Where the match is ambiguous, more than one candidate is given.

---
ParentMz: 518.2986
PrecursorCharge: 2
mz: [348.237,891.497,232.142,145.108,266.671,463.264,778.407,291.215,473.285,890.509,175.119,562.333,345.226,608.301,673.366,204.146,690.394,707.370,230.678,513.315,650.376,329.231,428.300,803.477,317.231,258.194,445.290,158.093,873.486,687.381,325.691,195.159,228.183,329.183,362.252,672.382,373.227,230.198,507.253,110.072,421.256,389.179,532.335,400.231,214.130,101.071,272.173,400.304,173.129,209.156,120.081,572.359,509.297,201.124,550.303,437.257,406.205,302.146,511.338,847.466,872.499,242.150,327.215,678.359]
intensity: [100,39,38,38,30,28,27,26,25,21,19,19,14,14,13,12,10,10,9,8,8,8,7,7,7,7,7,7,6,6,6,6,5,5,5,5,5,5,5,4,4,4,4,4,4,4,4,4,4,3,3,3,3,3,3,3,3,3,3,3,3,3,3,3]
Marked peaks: 175.119: y1 +R, 406.205: y4 +SGS, 507.253: y5 +T, 608.301: y6 +T, 707.370: y7 +V, 778.407: y8 +A, 258.194: b1 +(itraq4)-L, 329.231: b2 +A, 428.300: b3 +V, 158.093: y1-NH3, 302.146: y3-NH3, 389.179: y4-NH3, 511.338: b4-H2O, 230.198: a1, 400.304: a3, 509.297: precursor-H2O++, 145.108: tag ion
Best candidate: (itraq4)-LAVTTSGSR, probability 99%
Modified residues: an iTRAQ 4-plex tag on the N-terminus | Chemical formula: C40[13C]3H78N13[15N]O15 | Calculated mass: 1034.5842 Da | Mass error: -1.5 ppm | Cleavages seen: 6 of 8 | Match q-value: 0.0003 | Protein: Prothrombin (F2, P00735) | Taxon: Bos taurus | Residues whose order the peaks leave open: S6-S8

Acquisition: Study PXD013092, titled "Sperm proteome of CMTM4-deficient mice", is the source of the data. The biological material was derived from Mus musculus. Sample conditions: material: sperm; itraq mix: Cmtm4 knockout and wild type. Enzyme: trypsin. Which instrument? Q Exactive.